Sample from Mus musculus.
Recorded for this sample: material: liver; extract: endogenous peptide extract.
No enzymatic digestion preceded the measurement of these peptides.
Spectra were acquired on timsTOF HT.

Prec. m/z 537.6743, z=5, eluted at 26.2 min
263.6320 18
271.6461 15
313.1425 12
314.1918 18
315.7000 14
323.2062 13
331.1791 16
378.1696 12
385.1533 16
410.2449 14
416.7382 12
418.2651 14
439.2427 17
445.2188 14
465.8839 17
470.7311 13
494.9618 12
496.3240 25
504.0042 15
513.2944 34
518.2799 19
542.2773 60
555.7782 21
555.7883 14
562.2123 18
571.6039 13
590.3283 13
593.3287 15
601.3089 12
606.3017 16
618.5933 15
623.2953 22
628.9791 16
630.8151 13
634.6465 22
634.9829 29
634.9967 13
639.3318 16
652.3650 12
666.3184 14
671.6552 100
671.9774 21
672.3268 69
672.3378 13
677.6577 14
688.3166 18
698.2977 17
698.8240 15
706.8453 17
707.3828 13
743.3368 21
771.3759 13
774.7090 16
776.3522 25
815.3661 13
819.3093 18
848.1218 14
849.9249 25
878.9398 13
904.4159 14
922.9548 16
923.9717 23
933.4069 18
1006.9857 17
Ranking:
- MKANPIQGFSAKWDYDKNEWKK | high, 90%
PTMs: none
Formula: C123H182N32O34S
Mass error: +5.0 ppm
Share of listed intensity explained: 19%
Backbone bonds with an ion: 8 of 21
From protein: Cytochrome c oxidase subunit 4 isoform 1, mitochondrial (Cox4i1, P19783)
Peak labels:
590.3283 y4
416.7382 y6++
555.7782 y8++
922.9548 y14++
634.6465 y15+++
331.1791 b3
445.2188 b4
542.2773 b5
271.6461 b5++
1006.9857 y16-NH3++
634.9829 y15+++ iso1